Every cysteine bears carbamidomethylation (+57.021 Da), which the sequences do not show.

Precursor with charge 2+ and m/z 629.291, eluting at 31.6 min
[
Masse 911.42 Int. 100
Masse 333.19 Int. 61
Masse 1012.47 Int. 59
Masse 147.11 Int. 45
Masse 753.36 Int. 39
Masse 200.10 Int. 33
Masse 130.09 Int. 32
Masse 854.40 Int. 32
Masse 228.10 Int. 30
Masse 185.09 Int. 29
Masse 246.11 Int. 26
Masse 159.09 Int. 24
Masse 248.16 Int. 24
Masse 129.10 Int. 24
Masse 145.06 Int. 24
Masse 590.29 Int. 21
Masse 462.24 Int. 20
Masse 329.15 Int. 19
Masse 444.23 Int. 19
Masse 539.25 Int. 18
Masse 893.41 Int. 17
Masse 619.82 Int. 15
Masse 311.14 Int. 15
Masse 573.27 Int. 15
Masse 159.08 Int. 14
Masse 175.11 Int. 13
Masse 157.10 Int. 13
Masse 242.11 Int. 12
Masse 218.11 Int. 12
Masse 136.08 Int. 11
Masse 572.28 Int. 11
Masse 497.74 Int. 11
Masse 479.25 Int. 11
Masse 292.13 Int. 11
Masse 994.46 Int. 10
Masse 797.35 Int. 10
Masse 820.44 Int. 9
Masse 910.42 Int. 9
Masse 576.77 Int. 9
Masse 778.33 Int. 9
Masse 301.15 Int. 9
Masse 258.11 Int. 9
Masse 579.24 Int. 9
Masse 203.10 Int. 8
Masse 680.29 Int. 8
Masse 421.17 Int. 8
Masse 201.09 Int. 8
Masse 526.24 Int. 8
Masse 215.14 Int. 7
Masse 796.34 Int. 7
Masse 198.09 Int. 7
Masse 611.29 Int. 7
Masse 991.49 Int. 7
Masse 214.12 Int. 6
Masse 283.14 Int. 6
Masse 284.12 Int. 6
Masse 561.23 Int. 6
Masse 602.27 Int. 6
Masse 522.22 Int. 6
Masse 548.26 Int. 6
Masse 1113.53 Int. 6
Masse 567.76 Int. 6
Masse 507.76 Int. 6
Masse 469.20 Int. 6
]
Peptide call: SGTTGTYQEWK, probability 99%
Mods: none | Bond coverage: 9 of 10 | From protein: Apolipoprotein B-100 (APOB, P04114) | Residues: 4135-4145 | Measured neutral mass: 1256.567 Da | Specificity: one end was not made by the enzyme | Residues the ladder does not order: S1-G2
Peak annotations: 129.10 y1-H2O, 130.09 y1-NH3, 136.08 immonium Y, 145.06 b2, 147.11 y1, 159.08 internal-GT, 159.09 immonium W, 175.11 internal-TT-CO, 185.09 internal-TT-H2O, 203.10 internal-TT, 218.11 a3, 228.10 b3-H2O, 246.11 b3, 258.11 internal-QE, 292.13 internal-YQ, 329.15 b4-H2O, 333.19 y2, 421.17 internal-YQE, 444.23 y3-H2O, 462.24 y3, 497.74 y8-H2O^2, 522.22 internal-TYQE, 548.26 y9-H2O^2, 572.28 y4-H2O, 573.27 y4-NH3, 576.77 y10-H2O^2, 590.29 y4, 753.36 y5, 778.33 b8-H2O, 796.34 b8, 854.40 y6, 893.41 y7-H2O, 911.42 y7, 994.46 y8-H2O, 1012.47 y8, 1113.53 y9

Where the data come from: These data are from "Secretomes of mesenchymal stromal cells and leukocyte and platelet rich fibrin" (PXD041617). Organism: Homo sapiens. Sample details: material: L-PRF conditioned medium; extract: conditioned medium, 3 kDa ultrafiltration. Enzymatic digestion was performed using trypsin. Fragmentation by HCD; spectra measured on LTQ Orbitrap Elite.